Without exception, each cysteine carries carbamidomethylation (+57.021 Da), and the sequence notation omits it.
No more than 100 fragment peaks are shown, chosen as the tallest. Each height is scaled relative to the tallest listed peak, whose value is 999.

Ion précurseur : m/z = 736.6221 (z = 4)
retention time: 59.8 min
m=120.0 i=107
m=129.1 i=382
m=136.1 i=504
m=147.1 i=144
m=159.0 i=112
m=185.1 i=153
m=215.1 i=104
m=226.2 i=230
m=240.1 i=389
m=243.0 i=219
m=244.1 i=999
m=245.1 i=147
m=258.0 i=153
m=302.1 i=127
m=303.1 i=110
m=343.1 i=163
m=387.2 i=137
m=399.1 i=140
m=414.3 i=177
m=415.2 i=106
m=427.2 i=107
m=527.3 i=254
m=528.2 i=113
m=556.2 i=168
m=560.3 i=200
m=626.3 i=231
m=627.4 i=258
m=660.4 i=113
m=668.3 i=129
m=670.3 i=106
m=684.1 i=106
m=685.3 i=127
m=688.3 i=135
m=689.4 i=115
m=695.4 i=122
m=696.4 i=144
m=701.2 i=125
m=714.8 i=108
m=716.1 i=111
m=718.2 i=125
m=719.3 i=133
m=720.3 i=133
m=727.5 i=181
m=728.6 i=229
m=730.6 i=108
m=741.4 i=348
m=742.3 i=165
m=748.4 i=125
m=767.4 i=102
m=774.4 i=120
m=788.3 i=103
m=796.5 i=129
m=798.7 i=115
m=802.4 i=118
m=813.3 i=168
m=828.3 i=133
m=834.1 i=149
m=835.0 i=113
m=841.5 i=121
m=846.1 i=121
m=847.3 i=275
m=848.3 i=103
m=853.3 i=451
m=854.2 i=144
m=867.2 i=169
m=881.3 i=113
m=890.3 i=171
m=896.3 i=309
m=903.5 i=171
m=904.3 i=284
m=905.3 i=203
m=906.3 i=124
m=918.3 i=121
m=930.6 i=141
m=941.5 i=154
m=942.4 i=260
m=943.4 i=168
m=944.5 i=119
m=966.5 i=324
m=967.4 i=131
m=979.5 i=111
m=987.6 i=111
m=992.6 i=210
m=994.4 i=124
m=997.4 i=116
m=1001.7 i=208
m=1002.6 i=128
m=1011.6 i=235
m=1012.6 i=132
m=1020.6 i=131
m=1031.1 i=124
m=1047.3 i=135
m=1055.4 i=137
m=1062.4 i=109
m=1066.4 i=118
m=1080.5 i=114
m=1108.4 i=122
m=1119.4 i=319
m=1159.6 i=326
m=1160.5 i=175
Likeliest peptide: GSLEGPSGKEPVDVKDNGDGTYDVLAVPK 99%
Elemental formula: C127H203N33O47
Intensity explained: 41%
Source protein: Calponin-homology (CH) domain-containing protein (A0A913WYH0)
Stretches of unproven order: G1-L3, G5-G8, P11-V12, K15-D19, G20-T21
Annotation:
  147.1 y1
  244.1 y2
  343.1 y3
  414.3 y4
  527.3 y5
  626.3 y6
  741.4 y7
  1062.4 y10
  796.5 y15++
  903.5 y17++
  1001.7 y19++
  853.3 y25+++
  896.3 y26+++
  258.0 b3
  387.2 b4
  685.3 b8
  813.3 b9
  942.4 b10
  627.4 b13++
  941.5 b19++
  1020.6 b21++
  1159.6 b23++
  129.1 y1-H2O
  240.1 b3-H2O
  136.1 imm Y
  528.2 y5 isotope
  742.3 y7 isotope
  943.4 b10 isotope

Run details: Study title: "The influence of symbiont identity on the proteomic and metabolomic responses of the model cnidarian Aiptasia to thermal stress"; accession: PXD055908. The sample under study is from Exaiptasia diaphana. Sample conditions: material: host tissue fraction (symbionts removed). Proteolysis: trypsin. The fragmentation method was HCD, and the measurements were made on Orbitrap Fusion Lumos. MS2 resolution: low (0.5 m/z tolerance).